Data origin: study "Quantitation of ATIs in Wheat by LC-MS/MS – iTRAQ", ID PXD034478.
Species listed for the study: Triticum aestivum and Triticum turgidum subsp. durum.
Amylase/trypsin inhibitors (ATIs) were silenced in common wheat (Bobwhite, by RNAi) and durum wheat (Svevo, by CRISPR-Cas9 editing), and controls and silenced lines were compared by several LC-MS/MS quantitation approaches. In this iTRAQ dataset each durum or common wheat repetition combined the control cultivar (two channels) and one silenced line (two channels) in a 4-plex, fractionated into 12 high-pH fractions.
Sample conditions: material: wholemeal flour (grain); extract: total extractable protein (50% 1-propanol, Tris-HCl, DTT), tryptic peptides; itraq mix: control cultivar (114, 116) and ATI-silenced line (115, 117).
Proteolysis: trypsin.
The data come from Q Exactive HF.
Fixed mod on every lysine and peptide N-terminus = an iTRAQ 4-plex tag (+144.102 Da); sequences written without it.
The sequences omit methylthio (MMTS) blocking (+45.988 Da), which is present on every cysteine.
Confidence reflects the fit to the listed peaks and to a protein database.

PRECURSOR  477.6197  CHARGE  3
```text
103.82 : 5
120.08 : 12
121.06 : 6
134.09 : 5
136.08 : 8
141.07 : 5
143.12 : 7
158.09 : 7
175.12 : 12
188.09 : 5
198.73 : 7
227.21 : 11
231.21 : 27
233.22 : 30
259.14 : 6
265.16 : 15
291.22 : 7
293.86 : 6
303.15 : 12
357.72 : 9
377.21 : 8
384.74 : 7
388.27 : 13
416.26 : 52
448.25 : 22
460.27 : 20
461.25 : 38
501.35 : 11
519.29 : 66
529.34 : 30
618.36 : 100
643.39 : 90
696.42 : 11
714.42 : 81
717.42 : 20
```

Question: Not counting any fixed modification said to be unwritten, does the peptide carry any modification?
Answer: No reportable modification.

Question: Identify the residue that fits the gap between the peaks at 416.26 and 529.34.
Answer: The gap equals 113.08 and corresponds to leucine or isoleucine (L/I), which has a residue mass of 113.08.

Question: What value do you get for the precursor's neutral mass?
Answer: (m/z − 1.00728) × 3 = 1429.837 Da.

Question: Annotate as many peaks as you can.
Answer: y1-17 (158.09), y1 (175.12), y2-17 (259.14), y3 (377.21), a3 (388.27), b3 (416.26), y4 (448.25), a4 (501.35), y5 (519.29), b4 (529.34), y6 (618.36), b5 (643.39), b6-18 (696.42), b6 (714.42), y7 (717.42)

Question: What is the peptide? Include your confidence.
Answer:
1. GTLINAVVAATTR	99%

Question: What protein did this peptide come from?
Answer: Pyrroline-5-carboxylate reductase (TRITD_3Bv1G261720, A0A9R1QWY0, Triticum turgidum), residues 268 to 280; it is shared, with other genes numbering 2.